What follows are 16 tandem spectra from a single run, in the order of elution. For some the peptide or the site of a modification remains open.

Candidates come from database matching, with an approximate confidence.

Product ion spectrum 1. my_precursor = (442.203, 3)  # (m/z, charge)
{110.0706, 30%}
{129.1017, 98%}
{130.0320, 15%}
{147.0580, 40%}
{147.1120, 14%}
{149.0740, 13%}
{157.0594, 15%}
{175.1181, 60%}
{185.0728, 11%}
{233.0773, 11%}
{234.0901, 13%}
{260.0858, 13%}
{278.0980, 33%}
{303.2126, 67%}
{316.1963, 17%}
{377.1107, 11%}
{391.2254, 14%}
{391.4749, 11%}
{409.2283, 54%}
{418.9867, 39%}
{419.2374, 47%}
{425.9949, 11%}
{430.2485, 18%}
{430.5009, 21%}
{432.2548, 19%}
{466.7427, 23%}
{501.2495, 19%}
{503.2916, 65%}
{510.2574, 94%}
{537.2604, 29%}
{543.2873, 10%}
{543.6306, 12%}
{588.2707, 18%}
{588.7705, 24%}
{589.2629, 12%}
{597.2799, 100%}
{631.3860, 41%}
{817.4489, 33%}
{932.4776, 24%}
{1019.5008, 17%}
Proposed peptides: {"MC[+71.0371]SDGEKAEKR": "good, 90%"}
Identified fragments:
- y_1+, 175.12
- y_2+, 303.21
- y_3+, 432.25
- y_4+, 503.29
- y_5+, 631.39
- y_5++, 316.20
- y_7+, 817.45
- y_7++, 409.23
- y_8+, 932.48
- y_8++, 466.74
- y_9+, 1019.50
- y_9++, 510.26
- y_10++, 597.28
- y_9-H2O++, 501.25
- y_10-H2O++, 588.27
- y_10-NH3++, 588.77
- a_2+, 278.10
- int SDG, 260.09
- int C[+71.0371]SD, 377.11

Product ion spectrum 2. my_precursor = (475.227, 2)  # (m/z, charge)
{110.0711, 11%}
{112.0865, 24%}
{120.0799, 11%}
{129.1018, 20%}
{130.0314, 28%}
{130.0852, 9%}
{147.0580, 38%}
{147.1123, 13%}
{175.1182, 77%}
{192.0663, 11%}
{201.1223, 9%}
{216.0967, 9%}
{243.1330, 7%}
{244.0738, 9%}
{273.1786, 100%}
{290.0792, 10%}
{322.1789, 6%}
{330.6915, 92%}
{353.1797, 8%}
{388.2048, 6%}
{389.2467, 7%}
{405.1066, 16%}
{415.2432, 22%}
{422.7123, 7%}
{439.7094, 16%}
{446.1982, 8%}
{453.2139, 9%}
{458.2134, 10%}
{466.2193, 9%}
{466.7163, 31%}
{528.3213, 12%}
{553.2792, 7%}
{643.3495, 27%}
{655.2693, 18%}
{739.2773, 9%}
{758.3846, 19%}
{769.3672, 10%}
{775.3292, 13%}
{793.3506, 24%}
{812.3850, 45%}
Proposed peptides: {"C[+71.0371]DDLTRR": "good, 90%"}
Identified fragments:
- y_1+, 175.12
- y_4++, 273.18
- y_5++, 330.69
- y_6++, 388.20
- b_2+, 290.08
- b_3+, 405.11
- b_6+, 775.33
- y_3-NH3+, 415.24
- y_4-NH3+, 528.32
- y_5-NH3+, 643.35
- y_5-NH3++, 322.18
- a_1+, 147.06
- precursor-H2O++, 466.22
- precursor-NH3++, 466.72
- R-NH3 immonium, 112.09

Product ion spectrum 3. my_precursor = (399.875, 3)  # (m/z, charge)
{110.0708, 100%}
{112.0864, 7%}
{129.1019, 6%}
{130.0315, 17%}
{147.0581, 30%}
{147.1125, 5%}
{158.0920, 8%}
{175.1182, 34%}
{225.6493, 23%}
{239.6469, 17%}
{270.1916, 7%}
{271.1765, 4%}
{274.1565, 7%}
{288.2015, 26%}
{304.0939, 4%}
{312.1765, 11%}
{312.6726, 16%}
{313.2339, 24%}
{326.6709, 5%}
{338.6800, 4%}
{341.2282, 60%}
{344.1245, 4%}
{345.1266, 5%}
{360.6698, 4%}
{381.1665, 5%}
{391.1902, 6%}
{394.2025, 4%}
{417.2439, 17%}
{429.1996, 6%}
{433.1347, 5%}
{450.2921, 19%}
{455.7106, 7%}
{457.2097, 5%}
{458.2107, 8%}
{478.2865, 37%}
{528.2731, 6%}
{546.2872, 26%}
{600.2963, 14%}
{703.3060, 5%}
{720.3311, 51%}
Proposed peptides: {"RLAHC[+71.0371]EELR": "good, 90%"}
Identified fragments:
- y_1+, 175.12
- y_2+, 288.20
- y_3+, 417.24
- y_4+, 546.29
- y_5+, 720.33
- y_5++, 360.67
- y_6++, 429.20
- b_2+, 270.19
- b_3+, 341.23
- b_4+, 478.29
- b_4++, 239.65
- b_5++, 326.67
- b_6++, 391.19
- b_7++, 455.71
- y_1-NH3+, 158.09
- y_2-NH3+, 271.18
- y_4-H2O+, 528.27
- y_5-NH3+, 703.31
- a_3+, 313.23
- a_4+, 450.29
- precursor-NH3+++, 394.20
- int C[+71.0371]E, 304.09
- int C[+71.0371]EE, 433.13
- H immonium, 110.07
- R-NH3 immonium, 112.09

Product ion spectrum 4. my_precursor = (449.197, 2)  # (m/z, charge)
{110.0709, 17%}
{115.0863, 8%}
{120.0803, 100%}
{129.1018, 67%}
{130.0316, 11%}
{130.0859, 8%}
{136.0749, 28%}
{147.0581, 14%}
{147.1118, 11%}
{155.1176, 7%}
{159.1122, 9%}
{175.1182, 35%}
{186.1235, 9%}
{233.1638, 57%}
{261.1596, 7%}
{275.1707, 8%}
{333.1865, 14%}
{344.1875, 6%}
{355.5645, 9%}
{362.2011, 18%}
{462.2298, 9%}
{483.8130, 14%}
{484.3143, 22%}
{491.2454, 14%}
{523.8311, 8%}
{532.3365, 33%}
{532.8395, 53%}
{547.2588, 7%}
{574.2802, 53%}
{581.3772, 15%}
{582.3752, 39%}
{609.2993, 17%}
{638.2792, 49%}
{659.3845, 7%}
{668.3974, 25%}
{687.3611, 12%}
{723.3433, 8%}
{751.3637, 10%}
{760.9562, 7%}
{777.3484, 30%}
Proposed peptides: {"C[+71.0371]NFESAR": "good, 90%"}
Identified fragments:
- y_1+, 175.12
- y_3+, 333.19
- y_4+, 462.23
- y_5+, 609.30
- y_6+, 723.34
- a_1+, 147.06
- F immonium, 120.08
Probably co-isolated: FIM(+15.99)ESGAK/2 at m/z 449.72, with y_1+ 147.11, b_2+ 261.16, y_3+ 275.17, y_4+ 362.20, y_5+ 491.25, y_6+ 638.28, y_7+ 751.36

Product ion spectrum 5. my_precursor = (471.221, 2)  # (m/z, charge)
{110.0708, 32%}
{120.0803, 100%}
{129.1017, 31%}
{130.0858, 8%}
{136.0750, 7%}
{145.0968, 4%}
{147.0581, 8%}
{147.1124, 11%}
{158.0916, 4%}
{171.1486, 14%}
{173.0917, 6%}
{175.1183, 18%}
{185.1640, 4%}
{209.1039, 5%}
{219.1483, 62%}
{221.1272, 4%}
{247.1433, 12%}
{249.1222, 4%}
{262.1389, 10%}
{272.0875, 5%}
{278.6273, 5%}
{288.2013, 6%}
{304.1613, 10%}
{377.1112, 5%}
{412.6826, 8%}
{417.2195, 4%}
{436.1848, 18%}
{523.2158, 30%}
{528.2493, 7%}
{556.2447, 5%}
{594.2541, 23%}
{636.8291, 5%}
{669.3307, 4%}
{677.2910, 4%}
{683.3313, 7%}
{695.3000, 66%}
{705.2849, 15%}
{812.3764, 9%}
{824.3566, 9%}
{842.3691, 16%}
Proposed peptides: {"VFTASC[+71.0371]DK": "good, 90%"}
Identified fragments:
- y_1+, 147.11
- y_2+, 262.14
- y_3+, 436.18
- y_4+, 523.22
- y_5+, 594.25
- y_6+, 695.30
- y_7+, 842.37
- b_2+, 247.14
- y_1-H2O+, 129.10
- y_1-NH3+, 130.09
- y_6-H2O+, 677.29
- y_7-H2O+, 824.36
- y_7-H2O++, 412.68
- a_2+, 219.15
- int TA-CO, 145.10
- int TA, 173.09
- int FT-CO, 221.13
- int FT, 249.12
- int SC[+71.0371]D, 377.11
- F immonium, 120.08

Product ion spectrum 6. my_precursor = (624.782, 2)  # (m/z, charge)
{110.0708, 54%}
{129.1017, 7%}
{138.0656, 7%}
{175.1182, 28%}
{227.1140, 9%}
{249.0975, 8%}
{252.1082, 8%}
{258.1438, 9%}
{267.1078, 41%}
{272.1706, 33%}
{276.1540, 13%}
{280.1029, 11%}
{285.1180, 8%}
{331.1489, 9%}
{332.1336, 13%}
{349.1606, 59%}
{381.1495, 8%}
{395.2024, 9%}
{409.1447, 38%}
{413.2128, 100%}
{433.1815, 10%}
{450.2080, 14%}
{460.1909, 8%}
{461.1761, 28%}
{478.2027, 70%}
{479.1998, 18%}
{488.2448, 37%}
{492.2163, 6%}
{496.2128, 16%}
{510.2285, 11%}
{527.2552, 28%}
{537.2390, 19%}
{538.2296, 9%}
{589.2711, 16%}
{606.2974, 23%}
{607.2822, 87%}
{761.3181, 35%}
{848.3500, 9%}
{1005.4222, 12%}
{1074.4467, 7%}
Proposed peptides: {"SRSWEDSPER": "good, 90%"}
Modified residues: none; Calculated monoisotopic mass: 1247.5531 Da; Backbone bonds with an ion: 4 of 9; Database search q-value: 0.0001; Residues whose order the peaks leave open: S1-R2, S3-D6, P8-E9
Identified fragments:
- y_1+, 175.12
- y_4+, 488.24
- y_8+, 1005.42
- b_6+, 761.32
- b_7+, 848.35
- b_9+, 1074.45
- b_2-NH3+, 227.11

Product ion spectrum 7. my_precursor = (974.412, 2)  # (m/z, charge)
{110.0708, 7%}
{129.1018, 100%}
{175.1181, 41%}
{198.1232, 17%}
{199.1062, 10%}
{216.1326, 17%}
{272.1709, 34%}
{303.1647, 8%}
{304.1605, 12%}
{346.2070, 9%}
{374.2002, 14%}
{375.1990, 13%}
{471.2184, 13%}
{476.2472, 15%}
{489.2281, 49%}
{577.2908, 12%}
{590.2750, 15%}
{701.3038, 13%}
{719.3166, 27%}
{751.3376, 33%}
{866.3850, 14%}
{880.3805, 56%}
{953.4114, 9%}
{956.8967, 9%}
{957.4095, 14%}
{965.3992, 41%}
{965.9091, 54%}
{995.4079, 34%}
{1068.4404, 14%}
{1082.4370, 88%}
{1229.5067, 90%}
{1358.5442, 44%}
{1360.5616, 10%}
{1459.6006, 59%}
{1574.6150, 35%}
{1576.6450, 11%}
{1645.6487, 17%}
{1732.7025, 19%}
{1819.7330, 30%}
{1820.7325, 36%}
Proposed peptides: {"KSSADTEFSDEC[+71.0371]TTAER": "good, 90%"}
Identified fragments:
- y_1+, 175.12
- y_2+, 304.16
- y_3+, 375.20
- y_4+, 476.25
- y_5+, 577.29
- y_6+, 751.34
- y_7+, 880.38
- y_8+, 995.41
- y_9+, 1082.44
- y_10+, 1229.51
- y_11+, 1358.54
- y_12+, 1459.60
- y_13+, 1574.62
- y_14+, 1645.65
- y_15+, 1732.70
- y_16+, 1819.73
- b_2+, 216.13
- b_3+, 303.16
- b_4+, 374.20
- b_5+, 489.23
- b_6+, 590.28
- b_7+, 719.32
- b_8+, 866.39
- b_9+, 953.41
- b_10+, 1068.44
- b_2-H2O+, 198.12
- b_2-NH3+, 199.11
- b_5-H2O+, 471.22
- b_7-H2O+, 701.30
- a_4+, 346.21
- precursor-H2O++, 965.40
- precursor-NH3++, 965.91
- y_16+ isotope, 1820.73

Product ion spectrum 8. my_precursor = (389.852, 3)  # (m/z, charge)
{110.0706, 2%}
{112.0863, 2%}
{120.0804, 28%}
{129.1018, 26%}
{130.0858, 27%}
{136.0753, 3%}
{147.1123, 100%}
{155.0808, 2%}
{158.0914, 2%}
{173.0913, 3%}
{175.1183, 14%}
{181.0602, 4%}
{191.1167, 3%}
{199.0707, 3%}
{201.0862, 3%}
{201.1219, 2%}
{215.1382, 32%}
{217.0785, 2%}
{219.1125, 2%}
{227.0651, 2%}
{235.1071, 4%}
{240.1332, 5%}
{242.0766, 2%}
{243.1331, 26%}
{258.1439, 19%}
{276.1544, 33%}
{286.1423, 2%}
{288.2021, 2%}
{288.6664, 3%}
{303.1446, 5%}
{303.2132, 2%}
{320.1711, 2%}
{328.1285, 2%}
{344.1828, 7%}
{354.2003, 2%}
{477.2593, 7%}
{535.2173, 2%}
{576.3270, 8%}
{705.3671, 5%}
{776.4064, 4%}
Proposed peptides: {"EDFAEVC[+71.0371]KR": "good, 90%"}
Identified fragments:
- y_1+, 175.12
- y_2+, 303.21
- y_3+, 477.26
- y_4+, 576.33
- y_4++, 288.67
- y_5+, 705.37
- y_6+, 776.41
- y_1-NH3+, 158.09
- y_5-H2O++, 344.18
- b_2-H2O+, 227.07
- a_2+, 217.08
- R-NH3 immonium, 112.09
- F immonium, 120.08

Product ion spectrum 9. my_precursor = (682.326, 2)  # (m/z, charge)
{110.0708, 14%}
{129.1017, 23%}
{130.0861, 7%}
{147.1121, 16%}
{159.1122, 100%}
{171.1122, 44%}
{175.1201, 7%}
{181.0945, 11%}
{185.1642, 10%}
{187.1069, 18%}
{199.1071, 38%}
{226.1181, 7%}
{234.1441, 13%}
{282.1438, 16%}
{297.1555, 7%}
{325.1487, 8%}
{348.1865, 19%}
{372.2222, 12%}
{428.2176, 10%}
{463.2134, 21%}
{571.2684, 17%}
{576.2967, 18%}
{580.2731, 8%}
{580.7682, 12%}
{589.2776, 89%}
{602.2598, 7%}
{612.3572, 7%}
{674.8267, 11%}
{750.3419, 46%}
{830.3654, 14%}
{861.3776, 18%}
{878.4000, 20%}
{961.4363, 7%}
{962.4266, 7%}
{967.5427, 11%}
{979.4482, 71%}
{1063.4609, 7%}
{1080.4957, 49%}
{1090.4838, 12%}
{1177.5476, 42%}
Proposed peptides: {"SVPTTQC[+71.0371]LDNSK": "good, 90%"}
Identified fragments:
- y_1+, 147.11
- y_2+, 234.14
- y_3+, 348.19
- y_4+, 463.21
- y_5+, 576.30
- y_6+, 750.34
- y_7+, 878.40
- y_8+, 979.45
- y_9+, 1080.50
- y_10+, 1177.55
- y_10++, 589.28
- b_2+, 187.11
- y_1-H2O+, 129.10
- y_1-NH3+, 130.09
- y_7-NH3+, 861.38
- y_8-H2O+, 961.44
- y_8-NH3+, 962.43
- y_9-NH3+, 1063.46
- y_10-H2O++, 580.27
- y_10-NH3++, 580.77
- a_2+, 159.11
- int PT-CO, 171.11
- int PT-H2O, 181.09
- int PT, 199.11
- int PTTQC[+71.0371], 602.26

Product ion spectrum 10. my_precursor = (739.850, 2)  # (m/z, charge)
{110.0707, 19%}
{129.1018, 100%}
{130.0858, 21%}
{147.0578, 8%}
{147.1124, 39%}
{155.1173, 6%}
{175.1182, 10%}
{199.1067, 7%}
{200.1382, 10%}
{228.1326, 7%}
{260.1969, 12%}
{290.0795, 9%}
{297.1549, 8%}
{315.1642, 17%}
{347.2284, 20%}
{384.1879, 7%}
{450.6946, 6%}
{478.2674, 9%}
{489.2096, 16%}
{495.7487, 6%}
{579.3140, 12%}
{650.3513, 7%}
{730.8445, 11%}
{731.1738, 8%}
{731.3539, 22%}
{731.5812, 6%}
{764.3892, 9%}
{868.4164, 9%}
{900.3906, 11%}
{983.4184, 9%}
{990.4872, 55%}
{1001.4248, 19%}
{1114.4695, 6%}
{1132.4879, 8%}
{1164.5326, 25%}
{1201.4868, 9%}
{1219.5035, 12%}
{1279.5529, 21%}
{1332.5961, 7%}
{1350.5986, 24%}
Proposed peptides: {"KADC[+71.0371]PENATMSLK": "good, 90%"}
Identified fragments:
- y_1+, 147.11
- y_2+, 260.20
- y_3+, 347.23
- y_4+, 478.27
- y_5+, 579.31
- y_6+, 650.35
- y_7+, 764.39
- y_9+, 990.49
- y_9++, 495.75
- y_10+, 1164.53
- y_11+, 1279.55
- y_12+, 1350.60
- b_2+, 200.14
- b_3+, 315.16
- b_4+, 489.21
- b_8+, 900.39
- b_8++, 450.69
- b_9+, 1001.42
- b_11+, 1219.50
- b_12+, 1332.60
- y_1-H2O+, 129.10
- y_1-NH3+, 130.09
- b_3-H2O+, 297.15
- b_9-H2O+, 983.42
- b_10-H2O+, 1114.47
- b_11-H2O+, 1201.49
- precursor-H2O++, 730.84
- int DC[+71.0371], 290.08

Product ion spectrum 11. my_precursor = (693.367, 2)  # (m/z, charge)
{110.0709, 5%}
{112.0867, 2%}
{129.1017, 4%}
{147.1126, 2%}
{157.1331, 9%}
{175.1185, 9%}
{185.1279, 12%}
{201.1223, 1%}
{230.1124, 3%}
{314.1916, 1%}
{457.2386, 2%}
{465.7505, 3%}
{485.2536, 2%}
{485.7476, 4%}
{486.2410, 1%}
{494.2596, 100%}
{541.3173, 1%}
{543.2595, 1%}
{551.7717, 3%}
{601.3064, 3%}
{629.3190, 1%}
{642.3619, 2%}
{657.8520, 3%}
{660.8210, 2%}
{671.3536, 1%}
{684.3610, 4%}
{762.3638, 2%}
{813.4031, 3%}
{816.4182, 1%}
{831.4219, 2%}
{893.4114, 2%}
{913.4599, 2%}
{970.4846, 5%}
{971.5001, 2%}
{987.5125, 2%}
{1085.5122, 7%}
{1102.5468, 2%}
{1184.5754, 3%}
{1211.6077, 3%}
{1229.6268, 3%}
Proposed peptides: {"ALVDGPC[+71.0371]TQVRR": "good, 90%"}
Identified fragments:
- y_1+, 175.12
- y_7++, 465.75
- y_8+, 987.51
- y_8++, 494.26
- y_9+, 1102.55
- y_9++, 551.77
- y_10++, 601.31
- y_11++, 657.85
- b_2+, 185.13
- b_11+, 1211.61
- y_2-NH3+, 314.19
- y_4-NH3+, 541.32
- y_5-NH3+, 642.36
- y_6-NH3+, 816.42
- y_7-NH3+, 913.46
- y_7-NH3++, 457.24
- y_8-NH3+, 970.48
- y_8-H2O++, 485.25
- y_8-NH3++, 485.75
- y_9-NH3+, 1085.51
- y_9-NH3++, 543.26
- y_10-NH3+, 1184.58
- a_2+, 157.13
- precursor-H2O++, 684.36
- int TQ, 230.11
- R-NH3 immonium, 112.09

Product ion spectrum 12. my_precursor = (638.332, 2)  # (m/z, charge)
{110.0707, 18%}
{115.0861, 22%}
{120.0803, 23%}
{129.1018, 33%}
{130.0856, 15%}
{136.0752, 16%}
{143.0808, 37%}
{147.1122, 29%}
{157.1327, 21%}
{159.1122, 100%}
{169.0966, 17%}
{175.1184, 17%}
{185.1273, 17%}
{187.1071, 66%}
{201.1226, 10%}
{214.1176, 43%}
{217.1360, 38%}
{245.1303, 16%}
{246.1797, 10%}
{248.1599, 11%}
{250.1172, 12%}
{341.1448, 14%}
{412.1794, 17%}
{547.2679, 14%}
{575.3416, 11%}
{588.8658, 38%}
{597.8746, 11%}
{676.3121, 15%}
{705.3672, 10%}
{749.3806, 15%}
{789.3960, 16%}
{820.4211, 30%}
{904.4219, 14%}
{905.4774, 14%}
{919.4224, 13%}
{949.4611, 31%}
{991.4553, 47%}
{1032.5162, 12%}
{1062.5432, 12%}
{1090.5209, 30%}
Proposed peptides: {"AAALEAC[+71.0371]LDVTK": "good, 90%"}
Identified fragments:
- y_1+, 147.11
- y_2+, 248.16
- y_5+, 575.34
- y_6+, 749.38
- y_7+, 820.42
- y_8+, 949.46
- y_9+, 1062.54
- b_2+, 143.08
- b_3+, 214.12
- y_1-H2O+, 129.10
- y_1-NH3+, 130.09
- a_2+, 115.09

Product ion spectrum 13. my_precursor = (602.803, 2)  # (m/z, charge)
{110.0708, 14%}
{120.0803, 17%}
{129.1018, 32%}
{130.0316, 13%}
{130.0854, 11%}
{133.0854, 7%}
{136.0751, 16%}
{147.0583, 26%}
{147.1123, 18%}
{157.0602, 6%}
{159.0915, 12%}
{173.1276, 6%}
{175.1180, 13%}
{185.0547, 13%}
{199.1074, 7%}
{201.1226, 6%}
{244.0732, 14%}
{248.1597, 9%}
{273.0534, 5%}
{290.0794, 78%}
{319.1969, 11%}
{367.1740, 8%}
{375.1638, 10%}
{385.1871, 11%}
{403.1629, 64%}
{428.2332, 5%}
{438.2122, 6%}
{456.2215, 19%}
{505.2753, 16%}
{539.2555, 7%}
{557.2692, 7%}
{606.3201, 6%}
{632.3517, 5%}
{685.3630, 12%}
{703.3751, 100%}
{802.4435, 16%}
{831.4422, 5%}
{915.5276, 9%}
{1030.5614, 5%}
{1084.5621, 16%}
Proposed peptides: {"C[+71.0371]DLVPTWATK": "good, 90%"}
Identified fragments:
- y_1+, 147.11
- y_2+, 248.16
- y_3+, 319.20
- y_4+, 505.28
- y_5+, 606.32
- y_6+, 703.38
- y_7+, 802.44
- y_8+, 915.53
- y_9+, 1030.56
- b_2+, 290.08
- b_3+, 403.16
- y_1-H2O+, 129.10
- y_1-NH3+, 130.09
- y_6-H2O+, 685.36
- a_1+, 147.06
- int PT, 199.11
- int PTW-H2O, 367.17
- int PTW, 385.19
- int PTWA, 456.22
- int PTWAT, 557.27
- W immonium, 159.09

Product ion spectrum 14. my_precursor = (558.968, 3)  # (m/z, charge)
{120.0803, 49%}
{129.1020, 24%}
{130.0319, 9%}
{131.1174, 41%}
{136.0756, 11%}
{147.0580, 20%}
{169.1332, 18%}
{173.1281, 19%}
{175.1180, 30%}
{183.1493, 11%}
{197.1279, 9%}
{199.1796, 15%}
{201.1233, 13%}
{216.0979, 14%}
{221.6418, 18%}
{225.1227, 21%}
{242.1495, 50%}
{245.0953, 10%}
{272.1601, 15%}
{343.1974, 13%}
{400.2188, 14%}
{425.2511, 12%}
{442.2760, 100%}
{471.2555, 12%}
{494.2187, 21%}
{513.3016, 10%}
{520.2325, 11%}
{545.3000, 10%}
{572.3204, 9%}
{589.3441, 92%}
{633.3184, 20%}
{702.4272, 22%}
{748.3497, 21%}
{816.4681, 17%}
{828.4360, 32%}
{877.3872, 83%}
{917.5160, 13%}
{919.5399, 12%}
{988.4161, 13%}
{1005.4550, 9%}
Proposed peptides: {"IQSAIAC[+71.0371]TNIFPLGR": "good, 90%"}
Identified fragments:
- y_1+, 175.12
- y_4+, 442.28
- y_4++, 221.64
- y_5+, 589.34
- y_6+, 702.43
- y_7+, 816.47
- y_8+, 917.52
- b_2+, 242.15
- b_4+, 400.22
- b_5+, 513.30
- y_4-NH3+, 425.25
- y_5-NH3+, 572.32
- b_2-NH3+, 225.12
- int QS, 216.10
- int SAI, 272.16
- int SAIA, 343.20
- F immonium, 120.08

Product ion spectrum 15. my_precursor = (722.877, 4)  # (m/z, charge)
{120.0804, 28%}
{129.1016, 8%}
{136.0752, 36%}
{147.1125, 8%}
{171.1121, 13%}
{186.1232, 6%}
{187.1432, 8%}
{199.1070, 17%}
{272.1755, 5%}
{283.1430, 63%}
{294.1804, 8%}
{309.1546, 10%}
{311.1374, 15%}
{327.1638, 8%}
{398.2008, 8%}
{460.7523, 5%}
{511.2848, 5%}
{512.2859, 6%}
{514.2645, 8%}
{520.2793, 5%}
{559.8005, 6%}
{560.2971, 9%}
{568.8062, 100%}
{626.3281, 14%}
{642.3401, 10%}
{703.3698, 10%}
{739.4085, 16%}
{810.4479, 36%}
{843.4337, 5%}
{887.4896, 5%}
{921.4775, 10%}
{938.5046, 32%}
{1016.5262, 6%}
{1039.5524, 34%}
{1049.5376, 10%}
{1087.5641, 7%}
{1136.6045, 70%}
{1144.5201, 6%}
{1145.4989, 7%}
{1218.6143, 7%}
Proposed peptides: {"LTLGKPLGEGC[+71.0371]FGQVVMAEAIGIDKDR": "tentative, 60%"}
Identified fragments:
- y_6+, 703.37
- y_8+, 887.49
- y_9+, 1016.53
- y_10+, 1087.56
- y_11+, 1218.61
- a_2+, 187.14
- F immonium, 120.08

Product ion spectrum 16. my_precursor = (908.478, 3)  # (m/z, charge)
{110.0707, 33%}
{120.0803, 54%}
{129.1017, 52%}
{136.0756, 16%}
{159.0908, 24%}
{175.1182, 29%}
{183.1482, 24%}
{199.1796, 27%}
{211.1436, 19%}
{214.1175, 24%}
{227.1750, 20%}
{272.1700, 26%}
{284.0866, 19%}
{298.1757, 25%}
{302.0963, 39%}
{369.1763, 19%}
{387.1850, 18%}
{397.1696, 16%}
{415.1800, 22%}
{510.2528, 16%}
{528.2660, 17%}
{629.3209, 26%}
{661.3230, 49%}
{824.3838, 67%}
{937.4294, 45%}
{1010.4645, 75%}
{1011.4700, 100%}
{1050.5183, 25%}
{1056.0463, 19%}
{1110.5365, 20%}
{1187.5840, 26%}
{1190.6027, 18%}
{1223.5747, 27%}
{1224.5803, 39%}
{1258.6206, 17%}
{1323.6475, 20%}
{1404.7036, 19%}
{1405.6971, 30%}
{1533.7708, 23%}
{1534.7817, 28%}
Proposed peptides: {"LIEEKGAVDALAAALAHISGASSFEPR": "good, 90%"}
Modified residues: none; Calculated monoisotopic mass: 2722.4290 Da; Backbone bonds with an ion: 8 of 26; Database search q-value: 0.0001; Residues whose order the peaks leave open: E3-K5, G6-L15, S19-E25
Identified fragments:
- y_1+, 175.12
- y_2+, 272.17
- y_9+, 937.43
- y_10+, 1050.52
- y_11+, 1187.58
- y_12+, 1258.62
- y_22++, 1056.05
- b_2+, 227.18
- b_5-H2O++, 298.18
- a_2+, 199.18
- int AAA, 214.12
- int EEK-H2O, 369.18
- int EEK, 387.19
- H immonium, 110.07
- F immonium, 120.08
Probably co-isolated: EGDLLFTVAKDPIVNVWYSVNGER/3 at m/z 907.80, with b_3+ 302.10, b_4+ 415.18, b_5+ 528.27, y_6+ 661.32, y_7+ 824.38, y_8+ 1010.46, y_10+ 1223.57

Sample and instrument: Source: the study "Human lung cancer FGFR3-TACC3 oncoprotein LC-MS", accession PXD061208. The sample was taken from Homo sapiens. Conditions of this sample: strain: A549; material: cell lysate immunoprecipitate; genotype: FGFR3 overexpression; extract: anti-FLAG immunoprecipitation. The protease used was trypsin. The spectra come from Orbitrap Exploris 480, and fragmentation was by HCD.